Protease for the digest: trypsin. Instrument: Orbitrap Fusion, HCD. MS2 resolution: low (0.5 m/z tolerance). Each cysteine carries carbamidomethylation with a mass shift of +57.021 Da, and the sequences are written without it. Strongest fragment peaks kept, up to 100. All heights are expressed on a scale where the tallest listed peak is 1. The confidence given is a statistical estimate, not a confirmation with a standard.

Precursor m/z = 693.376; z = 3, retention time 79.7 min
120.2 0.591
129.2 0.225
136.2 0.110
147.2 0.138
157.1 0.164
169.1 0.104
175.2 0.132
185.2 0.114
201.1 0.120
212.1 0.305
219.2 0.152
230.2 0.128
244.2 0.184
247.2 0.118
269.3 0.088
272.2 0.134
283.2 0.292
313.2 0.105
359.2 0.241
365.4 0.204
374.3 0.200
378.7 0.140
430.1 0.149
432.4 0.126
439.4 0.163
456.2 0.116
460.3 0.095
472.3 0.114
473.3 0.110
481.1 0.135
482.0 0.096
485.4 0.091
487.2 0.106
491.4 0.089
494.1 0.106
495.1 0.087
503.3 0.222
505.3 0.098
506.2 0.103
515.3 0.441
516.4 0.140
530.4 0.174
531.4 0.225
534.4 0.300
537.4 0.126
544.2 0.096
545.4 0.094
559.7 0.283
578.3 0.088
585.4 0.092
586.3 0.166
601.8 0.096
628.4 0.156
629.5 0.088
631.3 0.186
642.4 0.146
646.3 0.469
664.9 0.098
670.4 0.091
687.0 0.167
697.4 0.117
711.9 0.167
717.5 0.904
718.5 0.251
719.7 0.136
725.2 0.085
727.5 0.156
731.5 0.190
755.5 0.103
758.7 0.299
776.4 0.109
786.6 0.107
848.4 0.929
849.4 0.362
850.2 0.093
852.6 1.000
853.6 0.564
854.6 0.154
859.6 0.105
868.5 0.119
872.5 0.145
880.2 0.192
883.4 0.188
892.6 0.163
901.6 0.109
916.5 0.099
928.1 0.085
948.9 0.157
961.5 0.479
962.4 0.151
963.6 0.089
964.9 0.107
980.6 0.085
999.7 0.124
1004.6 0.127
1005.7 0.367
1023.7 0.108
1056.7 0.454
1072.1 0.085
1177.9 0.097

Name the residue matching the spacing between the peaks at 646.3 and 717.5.
Between the peaks lies a gap of 71.2, matching alanine (A), for which the residue mass is 71.0.

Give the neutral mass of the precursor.
It is 2077.106 Da, since (m/z − 1.00728) × 3 gives that value.

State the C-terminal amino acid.
That is arginine (R).

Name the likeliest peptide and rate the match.
FVKGPVFTQLLMADEINR (very high)

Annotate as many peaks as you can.
852.6 = y15(2+), 848.4 = y7, 717.5 = y6, 120.2 = immonium F, 961.5 = y8, 646.3 = y5, 849.4 = y7+i, 718.5 = y6+i, 531.4 = y4, 157.1 = y1-H2O, 628.4 = b6, 219.2 = a2, 962.4 = y8+i, 272.2 = y2-NH3, 175.2 = y1, 1004.6 = b9, 247.2 = b2, 916.5 = y16(2+), 601.8 = y10(2+)